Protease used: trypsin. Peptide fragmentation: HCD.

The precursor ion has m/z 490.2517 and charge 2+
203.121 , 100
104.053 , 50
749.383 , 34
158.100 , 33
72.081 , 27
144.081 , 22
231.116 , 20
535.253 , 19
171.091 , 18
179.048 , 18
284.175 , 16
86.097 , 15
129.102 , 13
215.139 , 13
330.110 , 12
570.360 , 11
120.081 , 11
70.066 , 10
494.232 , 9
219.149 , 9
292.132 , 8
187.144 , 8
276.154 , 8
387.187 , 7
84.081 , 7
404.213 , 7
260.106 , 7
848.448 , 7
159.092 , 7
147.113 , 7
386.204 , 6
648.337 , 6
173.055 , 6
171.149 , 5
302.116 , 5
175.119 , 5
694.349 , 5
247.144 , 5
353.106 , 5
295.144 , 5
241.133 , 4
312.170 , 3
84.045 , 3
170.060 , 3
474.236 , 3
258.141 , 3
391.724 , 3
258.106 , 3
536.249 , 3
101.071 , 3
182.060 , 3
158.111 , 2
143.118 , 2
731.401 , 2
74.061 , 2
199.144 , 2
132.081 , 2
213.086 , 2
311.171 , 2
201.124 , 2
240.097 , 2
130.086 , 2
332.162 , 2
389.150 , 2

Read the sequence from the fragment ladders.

Precursor record: m/z 490.2517 | charge 2+ | neutral mass 978.489 Da.

With water plus a proton (19.018) as the starting point, the y ladder from the C-terminus reads:
y1 147.113: +128.095 = K
y2 276.154: +129.041 = E
y3 404.213: +128.059 = Q
y4 535.253: +131.040 = M
y5 648.337: +113.084 = L/I
y6 749.383: +101.046 = T
y7 848.448: +99.065 = V
From the last y ion up to MH+: 131.05 = M

The b series is read from the N-terminus and starts from a proton (1.007):
b2 231.116: +230.109 = possibly E + T, or M + V
b3 332.162: +101.046 = T

Matched peptide: MVTLMQEK. Calculated mass: 978.488 Da. These steps cannot tell L from I.

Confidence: confident
Labelled peaks: {"a(2)": 203.12, "imm M": 104.05, "y(6)": 749.38, "imm V": 72.08, "b(2)": 231.12, "y(4)": 535.25, "imm L/I": 86.10, "y(1)-18": 129.10, "internal TL": 215.14, "internal TL-28": 187.14, "y(2)": 276.15, "y(3)-17": 387.19, "imm K-17": 84.08, "y(3)": 404.21, "internal MQ": 260.11, "y(7)": 848.45, "y(1)": 147.11, "y(3)-18": 386.20, "y(5)": 648.34, "imm E-18": 84.05, "internal TLMQ": 474.24, "y(2)-18": 258.14, "internal QE": 258.11, "imm Q": 101.07, "imm T": 74.06, "internal VT": 201.12, "internal QE-18": 240.10, "y(1)-17": 130.09, "b(3)": 332.16, "internal MQE": 389.15}